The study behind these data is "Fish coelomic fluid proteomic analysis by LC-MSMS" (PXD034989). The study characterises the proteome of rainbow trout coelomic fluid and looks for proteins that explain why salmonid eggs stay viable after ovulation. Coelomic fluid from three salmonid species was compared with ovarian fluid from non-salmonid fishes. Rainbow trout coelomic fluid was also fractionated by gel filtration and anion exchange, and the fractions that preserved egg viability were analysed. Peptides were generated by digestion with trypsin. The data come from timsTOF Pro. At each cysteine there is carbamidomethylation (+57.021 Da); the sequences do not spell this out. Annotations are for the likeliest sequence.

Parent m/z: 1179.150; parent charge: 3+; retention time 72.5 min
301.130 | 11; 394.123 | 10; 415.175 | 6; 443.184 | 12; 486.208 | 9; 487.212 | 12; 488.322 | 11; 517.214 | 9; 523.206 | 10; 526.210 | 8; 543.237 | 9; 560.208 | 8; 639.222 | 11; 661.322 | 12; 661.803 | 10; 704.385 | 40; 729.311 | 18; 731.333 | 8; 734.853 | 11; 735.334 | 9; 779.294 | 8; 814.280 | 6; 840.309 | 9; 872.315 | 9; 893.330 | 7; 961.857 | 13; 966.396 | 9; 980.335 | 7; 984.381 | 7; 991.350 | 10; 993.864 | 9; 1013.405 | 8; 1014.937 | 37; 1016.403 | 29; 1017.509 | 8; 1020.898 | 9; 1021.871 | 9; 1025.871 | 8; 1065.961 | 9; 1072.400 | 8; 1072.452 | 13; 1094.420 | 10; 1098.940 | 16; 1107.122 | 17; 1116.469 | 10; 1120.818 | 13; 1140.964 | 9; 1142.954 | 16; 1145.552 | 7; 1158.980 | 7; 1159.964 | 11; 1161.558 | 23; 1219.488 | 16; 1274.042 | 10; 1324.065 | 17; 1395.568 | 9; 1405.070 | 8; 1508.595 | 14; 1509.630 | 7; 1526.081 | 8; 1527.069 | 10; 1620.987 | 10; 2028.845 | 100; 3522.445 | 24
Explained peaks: 301.13 b2, 415.18 b3, 486.21 b4, 526.21 b5-NH3, 543.24 b5, 704.39 y6, 729.31 b6, 872.32 b7-NH3, 966.40 y17(2+), 1014.94 y18(2+), 1017.51 y9, 1158.98 y21(2+), 1161.56 y11, 1219.49 b11, 1324.07 y25(2+), 1395.57 y26-NH3(2+), 2028.85 y18
Proposed peptide: NWNAGWCTTGASSNPCSDTFCGSSPESEIEVK
Estimated confidence: very likely, 90%
Close rivals: none
Modified residues: only the fixed ones; Elemental formula: C146H215N41O56S3; Monoisotopic mass: 3534.4398 Da; Matched intensity: 40%; Cleavages seen: 12 of 31; Observed mass: 3534.428 Da; Order taken from the database: N1-W2, T8-A11, S12-N14, C16-C21, G22-S23, S24-E26, S27-K32